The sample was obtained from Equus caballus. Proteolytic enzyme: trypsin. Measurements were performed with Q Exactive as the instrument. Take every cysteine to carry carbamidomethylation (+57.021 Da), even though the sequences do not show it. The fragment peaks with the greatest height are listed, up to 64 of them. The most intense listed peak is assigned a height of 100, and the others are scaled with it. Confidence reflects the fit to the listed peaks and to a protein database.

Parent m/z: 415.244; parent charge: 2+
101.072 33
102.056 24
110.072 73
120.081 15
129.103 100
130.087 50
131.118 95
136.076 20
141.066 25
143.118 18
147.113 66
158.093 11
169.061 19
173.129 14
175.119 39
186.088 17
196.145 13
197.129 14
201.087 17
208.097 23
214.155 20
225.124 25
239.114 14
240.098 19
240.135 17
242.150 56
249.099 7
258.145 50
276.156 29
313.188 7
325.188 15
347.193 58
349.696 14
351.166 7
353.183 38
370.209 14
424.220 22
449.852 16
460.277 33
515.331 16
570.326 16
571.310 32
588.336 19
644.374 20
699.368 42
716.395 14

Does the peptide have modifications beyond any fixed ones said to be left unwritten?
No modifications to list.

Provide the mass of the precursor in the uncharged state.
In daltons, 828.473, from (m/z − 1.00728) × 2.

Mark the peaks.
147.113 = y1 +K, 276.156 = y2 +E, 347.193 = y3 +A, 460.277 = y4 +L, 588.336 = y5 +Q, 716.395 = y6 +Q, 242.150 = b2 +LQ, 370.209 = b3 +Q, 129.103 = y1-H2O, 130.087 = y1-NH3, 258.145 = y2-H2O, 570.326 = y5-H2O, 571.310 = y5-NH3, 699.368 = y6-NH3, 349.696 = y6-H2O++, 225.124 = b2-NH3, 353.183 = b3-NH3, 214.155 = a2, 201.087 = int AE, 313.188 = int QLA, 101.072 = immonium Q, 102.056 = immonium E

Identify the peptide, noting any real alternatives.
LQQLAEK, probability 99%

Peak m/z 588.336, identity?
It is y5 at m/z 588.336: the last 5 residues (QLAEK), charge 1+.